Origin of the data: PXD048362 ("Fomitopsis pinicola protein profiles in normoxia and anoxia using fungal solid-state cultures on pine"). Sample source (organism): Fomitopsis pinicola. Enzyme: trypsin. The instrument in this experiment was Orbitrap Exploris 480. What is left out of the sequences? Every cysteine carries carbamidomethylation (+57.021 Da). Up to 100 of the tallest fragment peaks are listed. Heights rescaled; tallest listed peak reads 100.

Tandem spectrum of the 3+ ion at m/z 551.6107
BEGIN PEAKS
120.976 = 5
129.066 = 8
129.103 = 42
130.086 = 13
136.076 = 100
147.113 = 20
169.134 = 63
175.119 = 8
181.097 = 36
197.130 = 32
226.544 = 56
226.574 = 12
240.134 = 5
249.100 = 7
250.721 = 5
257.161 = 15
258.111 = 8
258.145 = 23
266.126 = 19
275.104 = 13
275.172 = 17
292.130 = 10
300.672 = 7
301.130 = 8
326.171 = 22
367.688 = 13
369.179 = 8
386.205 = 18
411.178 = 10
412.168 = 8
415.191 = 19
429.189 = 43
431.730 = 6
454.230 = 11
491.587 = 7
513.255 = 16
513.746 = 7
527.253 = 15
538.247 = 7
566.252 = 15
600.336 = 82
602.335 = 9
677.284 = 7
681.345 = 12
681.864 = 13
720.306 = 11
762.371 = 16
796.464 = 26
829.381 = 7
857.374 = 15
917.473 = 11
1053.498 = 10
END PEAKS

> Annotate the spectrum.
y1 147.11 | y2 275.17 | y5 600.34 | y5 2+ 300.67 | y7 796.46 | y11 2+ 681.35 | b2 292.13 | b3 429.19 | b5 720.31 | b6 857.37 | b8 1053.50 | b8 2+ 527.25 | y1-H2O 129.10 | y1-NH3 130.09 | y2-H2O 257.16 | y2-NH3 258.15 | y3-H2O 386.21 | b2-NH3 275.10 | b3-H2O 411.18 | b3-NH3 412.17 | a6 829.38 | internal-PV-CO 169.13 | internal-PV 197.13 | internal-EQ 258.11 | internal-QH 266.13 | internal-YH 301.13 | internal-PVE 326.17 | internal-PVEQ 454.23 | internal-HQYH 566.25 | Imm-Y 136.08

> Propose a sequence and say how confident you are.
YQHQYHPVPVEQK
Est. probability: 0.99
Runners-up: none found

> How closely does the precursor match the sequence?
theoretical_mz=551.6108; error=-0.3 ppm.

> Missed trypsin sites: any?
The peptide contains none.

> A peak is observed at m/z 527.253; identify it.
Peak m/z 527.253 -> b8 2+: the first 8 residues (YQHQYHPV), charge 2+.